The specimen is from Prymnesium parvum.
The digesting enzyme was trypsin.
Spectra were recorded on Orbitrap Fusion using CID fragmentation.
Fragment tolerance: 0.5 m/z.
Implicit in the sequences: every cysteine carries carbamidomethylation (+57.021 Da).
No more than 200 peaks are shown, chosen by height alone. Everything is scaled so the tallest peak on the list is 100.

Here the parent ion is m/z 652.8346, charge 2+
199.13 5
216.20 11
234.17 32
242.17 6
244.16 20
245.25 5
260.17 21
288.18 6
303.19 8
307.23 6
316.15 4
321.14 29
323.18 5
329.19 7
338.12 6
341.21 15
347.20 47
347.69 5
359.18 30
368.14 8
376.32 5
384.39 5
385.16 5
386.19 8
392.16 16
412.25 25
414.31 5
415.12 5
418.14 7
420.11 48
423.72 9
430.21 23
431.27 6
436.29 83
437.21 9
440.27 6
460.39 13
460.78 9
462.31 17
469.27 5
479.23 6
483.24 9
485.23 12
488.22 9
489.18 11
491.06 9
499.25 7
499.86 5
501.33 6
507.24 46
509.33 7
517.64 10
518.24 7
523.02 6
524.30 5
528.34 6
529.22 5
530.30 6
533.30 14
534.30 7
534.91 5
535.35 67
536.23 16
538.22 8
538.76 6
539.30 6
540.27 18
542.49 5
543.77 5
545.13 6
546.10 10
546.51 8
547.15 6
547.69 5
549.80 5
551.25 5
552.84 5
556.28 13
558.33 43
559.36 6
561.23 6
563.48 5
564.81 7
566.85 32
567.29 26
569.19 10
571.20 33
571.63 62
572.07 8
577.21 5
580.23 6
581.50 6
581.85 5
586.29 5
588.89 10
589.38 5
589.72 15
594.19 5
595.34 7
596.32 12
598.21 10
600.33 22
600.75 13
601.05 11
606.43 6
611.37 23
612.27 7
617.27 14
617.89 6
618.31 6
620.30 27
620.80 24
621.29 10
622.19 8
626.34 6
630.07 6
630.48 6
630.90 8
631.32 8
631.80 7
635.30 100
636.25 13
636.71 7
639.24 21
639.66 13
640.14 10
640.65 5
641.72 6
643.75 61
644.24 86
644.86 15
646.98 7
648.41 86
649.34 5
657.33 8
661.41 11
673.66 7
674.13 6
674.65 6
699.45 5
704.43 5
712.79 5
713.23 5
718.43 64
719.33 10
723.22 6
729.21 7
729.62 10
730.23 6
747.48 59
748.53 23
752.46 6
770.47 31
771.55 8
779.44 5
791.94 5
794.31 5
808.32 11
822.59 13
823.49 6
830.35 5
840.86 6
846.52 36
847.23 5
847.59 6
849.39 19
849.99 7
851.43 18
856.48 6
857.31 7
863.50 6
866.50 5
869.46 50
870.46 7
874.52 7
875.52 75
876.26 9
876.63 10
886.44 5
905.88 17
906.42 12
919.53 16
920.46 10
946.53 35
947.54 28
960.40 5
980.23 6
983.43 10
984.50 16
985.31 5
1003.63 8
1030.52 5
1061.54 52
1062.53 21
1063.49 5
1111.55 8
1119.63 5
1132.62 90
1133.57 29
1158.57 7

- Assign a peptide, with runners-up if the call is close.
  TAADAQVIVDSSK
Assignment confidence: very strong, 99%
Other possibilities: none in contention

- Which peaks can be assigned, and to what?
  1132.62: y11; 648.41: y6; 644.24: prec-18(2+); 436.29: y4; 875.52: y8; 535.35: y5; 747.48: y7; 1061.54: y10; 869.46: b9; 558.33: b6; 946.53: y9; 234.17: y2; 566.85: y11(2+); 770.47: b8; 359.18: b4; 1133.57: y11 iso1; 321.14: y3; 412.25: b5-18; 748.53: y7 iso1; 430.21: b5; 1062.53: y10 iso1; 244.16: b3; 540.27: b6-18; 536.23: y5 iso1; 984.50: b10; 341.21: b4-18; 216.20: a3 or y2-18; 437.21: y4 iso1; 631.32: y6-17; 303.19: y3-18; 771.55: b8 iso1; 657.33: b7; 1158.57: b12; 870.46: b9 iso1; 518.24: y5-17; 559.36: b6 iso1; 431.27: b5 iso1; 752.46: b8-18; 985.31: b10 iso1; 649.34: y6 iso1

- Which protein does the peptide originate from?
  PDZ domain-containing protein (AB1Y20_000665, A0AB34K788), residues 458 to 470.

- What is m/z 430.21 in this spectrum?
  Identity of m/z 430.21: b5 - the first 5 residues (TAADA), charge 1+.